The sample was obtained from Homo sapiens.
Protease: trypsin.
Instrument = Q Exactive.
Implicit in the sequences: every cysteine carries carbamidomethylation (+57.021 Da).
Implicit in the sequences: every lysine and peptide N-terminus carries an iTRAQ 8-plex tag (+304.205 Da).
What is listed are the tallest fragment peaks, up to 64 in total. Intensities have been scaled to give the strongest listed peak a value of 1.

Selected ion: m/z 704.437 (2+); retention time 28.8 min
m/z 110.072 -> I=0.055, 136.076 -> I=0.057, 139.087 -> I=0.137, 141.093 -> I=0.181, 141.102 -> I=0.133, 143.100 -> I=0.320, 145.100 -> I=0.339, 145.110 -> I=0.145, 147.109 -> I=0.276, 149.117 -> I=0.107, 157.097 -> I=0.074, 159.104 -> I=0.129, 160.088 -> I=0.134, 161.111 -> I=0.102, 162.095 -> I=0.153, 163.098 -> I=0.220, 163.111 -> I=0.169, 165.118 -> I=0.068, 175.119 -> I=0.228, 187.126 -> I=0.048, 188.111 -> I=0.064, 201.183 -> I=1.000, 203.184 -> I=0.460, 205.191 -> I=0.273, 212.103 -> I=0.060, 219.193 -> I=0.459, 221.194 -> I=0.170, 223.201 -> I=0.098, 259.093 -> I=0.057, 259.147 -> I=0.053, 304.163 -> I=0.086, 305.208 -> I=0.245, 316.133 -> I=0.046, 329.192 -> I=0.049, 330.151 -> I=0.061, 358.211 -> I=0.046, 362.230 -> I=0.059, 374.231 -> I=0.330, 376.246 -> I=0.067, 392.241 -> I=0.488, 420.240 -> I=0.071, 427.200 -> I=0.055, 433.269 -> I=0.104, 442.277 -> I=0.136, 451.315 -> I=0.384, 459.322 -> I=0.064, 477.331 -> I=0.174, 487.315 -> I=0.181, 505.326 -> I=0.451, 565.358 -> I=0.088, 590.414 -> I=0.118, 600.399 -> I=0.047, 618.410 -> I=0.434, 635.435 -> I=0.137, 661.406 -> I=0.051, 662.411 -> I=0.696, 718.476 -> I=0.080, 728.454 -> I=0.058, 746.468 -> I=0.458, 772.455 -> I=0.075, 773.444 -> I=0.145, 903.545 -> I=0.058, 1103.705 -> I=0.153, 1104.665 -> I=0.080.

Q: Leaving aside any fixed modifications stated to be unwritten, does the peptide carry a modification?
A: None.

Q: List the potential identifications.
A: SLLQPNK
Posterior probability: 99%

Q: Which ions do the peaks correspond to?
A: 662.41 is y3+, 392.24 is b1+, 746.47 is b4+, 505.33 is b2+, 618.41 is b3+, 451.32 is y1+, 305.21 is tag ion, 487.32 is b2-H2O+, 477.33 is a2+, 773.44 is y4-NH3+, 590.41 is a3+, 565.36 is y2+, 718.48 is a4+, 772.46 is y4-H2O+, 728.45 is b4-H2O+, 903.55 is y5+, 600.40 is b3-H2O+

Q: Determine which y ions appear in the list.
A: y1, y2, y3 and y5.

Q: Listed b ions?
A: b1, b2, b3 and b4.

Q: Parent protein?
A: Complement component C8 alpha chain (C8A, P07357), residues 62 to 68.